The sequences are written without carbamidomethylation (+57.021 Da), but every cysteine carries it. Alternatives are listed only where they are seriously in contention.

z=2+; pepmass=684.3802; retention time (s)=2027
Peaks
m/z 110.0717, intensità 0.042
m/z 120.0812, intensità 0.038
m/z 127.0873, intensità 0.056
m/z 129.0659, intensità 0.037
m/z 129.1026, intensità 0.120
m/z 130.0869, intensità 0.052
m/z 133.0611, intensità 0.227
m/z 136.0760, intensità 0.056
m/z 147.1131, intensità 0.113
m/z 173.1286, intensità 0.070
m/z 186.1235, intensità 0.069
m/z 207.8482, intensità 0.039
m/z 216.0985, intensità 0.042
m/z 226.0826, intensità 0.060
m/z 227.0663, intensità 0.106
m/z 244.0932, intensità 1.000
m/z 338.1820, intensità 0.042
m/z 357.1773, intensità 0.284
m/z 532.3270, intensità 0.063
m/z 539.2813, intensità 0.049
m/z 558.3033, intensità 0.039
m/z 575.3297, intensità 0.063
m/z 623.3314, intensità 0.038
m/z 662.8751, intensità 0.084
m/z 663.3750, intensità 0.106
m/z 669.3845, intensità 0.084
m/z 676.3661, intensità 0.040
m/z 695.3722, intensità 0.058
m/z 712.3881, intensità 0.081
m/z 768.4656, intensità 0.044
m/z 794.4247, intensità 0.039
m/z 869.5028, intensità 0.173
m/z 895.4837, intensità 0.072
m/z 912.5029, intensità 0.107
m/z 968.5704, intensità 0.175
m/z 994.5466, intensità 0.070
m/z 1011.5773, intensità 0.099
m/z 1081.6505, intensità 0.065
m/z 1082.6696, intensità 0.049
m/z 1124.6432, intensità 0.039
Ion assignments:
y1: 147.1131
y4: 575.3297
y5: 712.3881
y7: 912.5029
y8: 1011.5773
b2: 244.0932
b3: 357.1773
y1-H2O: 129.1026
y1-NH3: 130.0869
y4-NH3: 558.3033
y6-NH3: 794.4247
y7-NH3: 895.4837
y8-NH3: 994.5466
b2-H2O: 226.0826
b2-NH3: 227.0663
b5-H2O: 539.2813
a2: 216.0985
TVH internal: 338.1820
imm(H): 110.0717
Interpretation: DQIVTVHWAK[+43.0058]K (80%)

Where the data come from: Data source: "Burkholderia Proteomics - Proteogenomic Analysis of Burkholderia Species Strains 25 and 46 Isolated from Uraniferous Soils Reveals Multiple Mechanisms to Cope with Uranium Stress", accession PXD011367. Source organism: Burkholderia sp. H5.7(2011). Sample conditions: strain: SRS-46; genome: SAMN08567954; material: cells; treatment: uranyl nitrate; dose: 1000 µM uranium; time: 1 day; medium: 4 M medium with 0.04% yeast extract. The protein sample was treated with trypsin for digestion. Which instrument? Q Exactive.